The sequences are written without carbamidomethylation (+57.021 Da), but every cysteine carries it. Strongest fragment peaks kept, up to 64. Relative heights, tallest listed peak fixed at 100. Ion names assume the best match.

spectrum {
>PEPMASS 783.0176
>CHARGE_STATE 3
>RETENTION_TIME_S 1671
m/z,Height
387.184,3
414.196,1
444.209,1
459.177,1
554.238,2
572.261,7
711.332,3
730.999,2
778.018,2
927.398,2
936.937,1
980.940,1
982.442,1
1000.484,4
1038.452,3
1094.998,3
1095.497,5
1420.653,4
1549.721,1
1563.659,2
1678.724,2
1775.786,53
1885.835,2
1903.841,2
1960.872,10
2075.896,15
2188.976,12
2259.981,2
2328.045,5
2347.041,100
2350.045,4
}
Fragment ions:
1000.484	y8
1420.653	y12
1549.721	y13
1678.724	y14
1775.786	y15
1903.841	y16
1960.872	y17
980.940	y17 2+
2075.896	y18
1038.452	y18 2+
2188.976	y19
1094.998	y19 2+
387.184	b4
444.209	b5
572.261	b6
927.398	b9
1885.835	y16-H2O
2347.041	precursor
414.196	int LDGQ
1095.497	y19 2+ iso1
Possible peptides: {"SALDGQPEEPDHAPDENAWLR": 0.90}
Mods: none; Precursor mass error: -8.6 ppm; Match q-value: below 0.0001; Protein match: Tetraspanin Tsp3 (PDIGIT_LOCUS1056, A0A9W4U2K4); Protein positions: 283-303; Protein's organism: Periconia digitata; Residues the ladder does not order: S1-A2, P10-A13, P14-R21

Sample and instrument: Species: Periconia digitata. Conditions of this sample: strain: Y3 (CNCM I-4278); material: mycelium. Proteolytic enzyme: trypsin. Analysis was carried out on timsTOF Pro.